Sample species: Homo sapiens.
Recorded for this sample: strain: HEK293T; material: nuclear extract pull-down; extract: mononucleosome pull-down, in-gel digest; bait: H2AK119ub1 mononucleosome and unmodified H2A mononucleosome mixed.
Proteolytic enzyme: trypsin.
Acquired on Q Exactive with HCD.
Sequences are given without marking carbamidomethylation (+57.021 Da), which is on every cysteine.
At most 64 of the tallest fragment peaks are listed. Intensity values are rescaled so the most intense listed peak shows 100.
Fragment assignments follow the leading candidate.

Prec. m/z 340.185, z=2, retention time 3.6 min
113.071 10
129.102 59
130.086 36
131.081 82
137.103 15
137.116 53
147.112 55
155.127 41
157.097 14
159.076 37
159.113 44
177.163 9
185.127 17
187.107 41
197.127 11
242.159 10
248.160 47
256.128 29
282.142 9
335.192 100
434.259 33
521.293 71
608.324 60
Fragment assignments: 147.112: y1, 248.160: y2, 335.192: y3, 434.259: y4, 521.293: y5, 608.324: y6, 159.076: b2, 129.102: y1-H2O, 130.086: y1-NH3, 131.081: a2, 159.113: int. SV-CO, 187.107: int. SV
Suggested sequence: ASSVSTK (very high, 99%)
Formula: C27H50N8O12
Calculated mass: 678.3548 Da
Intensity explained: 75%
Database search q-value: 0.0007
Observed mass: 678.355 Da
Order taken from the database: none